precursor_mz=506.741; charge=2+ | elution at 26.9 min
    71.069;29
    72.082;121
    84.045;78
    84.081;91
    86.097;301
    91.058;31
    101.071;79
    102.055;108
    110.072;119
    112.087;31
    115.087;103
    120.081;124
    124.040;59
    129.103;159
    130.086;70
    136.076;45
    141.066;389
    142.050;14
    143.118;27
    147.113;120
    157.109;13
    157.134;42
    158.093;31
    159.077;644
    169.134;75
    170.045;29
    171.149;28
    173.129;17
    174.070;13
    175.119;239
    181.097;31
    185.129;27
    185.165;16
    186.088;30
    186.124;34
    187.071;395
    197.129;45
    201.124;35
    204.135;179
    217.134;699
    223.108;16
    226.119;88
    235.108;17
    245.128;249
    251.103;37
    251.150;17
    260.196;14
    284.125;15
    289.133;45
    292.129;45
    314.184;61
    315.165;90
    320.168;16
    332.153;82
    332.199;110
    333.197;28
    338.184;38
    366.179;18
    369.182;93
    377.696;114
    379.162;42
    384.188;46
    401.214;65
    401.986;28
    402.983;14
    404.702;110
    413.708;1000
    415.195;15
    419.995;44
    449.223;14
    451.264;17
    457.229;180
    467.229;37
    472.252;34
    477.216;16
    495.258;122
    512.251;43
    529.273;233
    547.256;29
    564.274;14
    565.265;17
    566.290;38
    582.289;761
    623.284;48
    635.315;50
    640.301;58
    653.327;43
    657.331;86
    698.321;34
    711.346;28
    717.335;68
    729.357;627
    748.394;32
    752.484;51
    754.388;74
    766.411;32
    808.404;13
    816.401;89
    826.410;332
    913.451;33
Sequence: GEPFSYQGK
Conf.: almost certain
Mods: none
Elemental formula: C46H65N11O15
Monoisotopic mass: 1011.4662 Da
Share of listed intensity explained: 62%
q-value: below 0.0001
From protein: Alkanesulfonate monooxygenase (FMNH2-dependent aliphatic sulfonate monooxygenase 1) (FRAAL3305, Q0RKK9)
Taxon: Frankia alni
Measured neutral mass: 1011.467 Da
Fragment ions: E-H2O immonium 84.045, K-NH3 immonium 84.081, Q immonium 101.071, E immonium 102.055, F immonium 120.081, y_1-H2O 129.103, y_1-NH3 130.086, Y immonium 136.076, y_1 147.113, QG-CO internal 158.093, a_2 159.077, QG internal 186.088, y_2-H2O 186.124, b_2 187.071, y_2 204.135, PF-CO internal 217.134, SY-CO internal 223.108, FS internal 235.108, PF internal 245.128, SY internal 251.103, b_3 284.125, YQ internal 292.129, y_3-H2O 314.184, y_3-NH3 315.165, SYQ internal 379.162, y_7-H2O++ 404.702, y_7++ 413.708, y_4 495.258, y_5-H2O 564.274, y_5-NH3 565.265, y_5 582.289, PFSYQ internal 623.284, y_6-H2O 711.346, y_6 729.357, y_7-H2O 808.404, y_7 826.410

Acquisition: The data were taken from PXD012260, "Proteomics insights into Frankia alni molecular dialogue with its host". The biological source of the sample is Frankia alni ACN14a. The sample: strain: ACN14a. The digesting enzyme was trypsin. MS instrument: Q Exactive.